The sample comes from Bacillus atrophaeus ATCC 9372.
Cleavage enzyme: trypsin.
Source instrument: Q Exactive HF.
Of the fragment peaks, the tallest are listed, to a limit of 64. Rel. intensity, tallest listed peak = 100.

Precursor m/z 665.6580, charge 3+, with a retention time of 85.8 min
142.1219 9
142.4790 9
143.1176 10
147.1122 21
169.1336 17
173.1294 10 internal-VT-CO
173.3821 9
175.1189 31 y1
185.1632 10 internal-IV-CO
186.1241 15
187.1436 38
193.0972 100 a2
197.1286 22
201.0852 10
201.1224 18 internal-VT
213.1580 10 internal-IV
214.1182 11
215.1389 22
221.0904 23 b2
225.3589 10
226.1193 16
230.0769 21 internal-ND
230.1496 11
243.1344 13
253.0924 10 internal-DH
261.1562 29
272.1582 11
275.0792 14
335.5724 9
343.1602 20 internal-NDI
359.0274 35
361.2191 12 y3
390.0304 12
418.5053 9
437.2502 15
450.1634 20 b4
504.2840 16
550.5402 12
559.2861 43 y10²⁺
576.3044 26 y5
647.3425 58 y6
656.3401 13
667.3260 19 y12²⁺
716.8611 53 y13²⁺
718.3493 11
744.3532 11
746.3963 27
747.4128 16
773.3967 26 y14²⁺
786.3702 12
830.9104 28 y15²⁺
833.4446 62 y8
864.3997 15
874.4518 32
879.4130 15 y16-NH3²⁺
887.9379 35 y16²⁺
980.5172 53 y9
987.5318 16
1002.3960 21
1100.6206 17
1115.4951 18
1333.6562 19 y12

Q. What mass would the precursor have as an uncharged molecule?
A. Mass (neutral) 1993.952 Da, computed as (m/z − 1.00728) × 3.

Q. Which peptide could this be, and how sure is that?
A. GYNDIVTDHFSVASQVSR
Conf.: high
Alternatives: none